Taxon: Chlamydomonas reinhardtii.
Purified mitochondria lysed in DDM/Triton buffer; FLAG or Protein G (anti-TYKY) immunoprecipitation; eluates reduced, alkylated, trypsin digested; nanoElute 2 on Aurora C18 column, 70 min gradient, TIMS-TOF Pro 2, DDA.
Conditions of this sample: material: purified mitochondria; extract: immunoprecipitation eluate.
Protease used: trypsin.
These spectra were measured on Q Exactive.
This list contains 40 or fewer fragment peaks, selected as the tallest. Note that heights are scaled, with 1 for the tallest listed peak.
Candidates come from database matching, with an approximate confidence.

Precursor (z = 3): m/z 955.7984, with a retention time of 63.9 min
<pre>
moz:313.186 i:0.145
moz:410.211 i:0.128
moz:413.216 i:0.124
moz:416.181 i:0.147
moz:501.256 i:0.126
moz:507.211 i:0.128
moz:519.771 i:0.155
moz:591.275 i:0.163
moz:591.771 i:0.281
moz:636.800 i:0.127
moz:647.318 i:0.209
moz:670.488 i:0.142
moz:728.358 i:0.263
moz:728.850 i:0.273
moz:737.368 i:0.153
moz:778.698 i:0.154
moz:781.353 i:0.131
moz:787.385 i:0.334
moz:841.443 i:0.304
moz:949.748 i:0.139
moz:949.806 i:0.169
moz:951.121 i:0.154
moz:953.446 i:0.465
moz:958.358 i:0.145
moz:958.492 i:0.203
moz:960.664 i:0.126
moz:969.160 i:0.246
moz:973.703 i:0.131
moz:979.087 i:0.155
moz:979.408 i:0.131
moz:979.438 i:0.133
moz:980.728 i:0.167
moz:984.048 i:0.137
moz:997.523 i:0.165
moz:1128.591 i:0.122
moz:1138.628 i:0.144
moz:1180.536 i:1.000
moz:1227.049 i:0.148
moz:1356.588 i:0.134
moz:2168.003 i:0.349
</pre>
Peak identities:
1180.536 → y11
647.318 → y12^2+ +L
313.186 → b3 +IAQ
728.358 → b8
841.443 → b9 +L
416.181 → internal QATD
Sequences that fit:
  IAQATDGALASGAMGTGVLPASMMQDTATK - toss-up, 60%
Observed mass: 2864.373 Da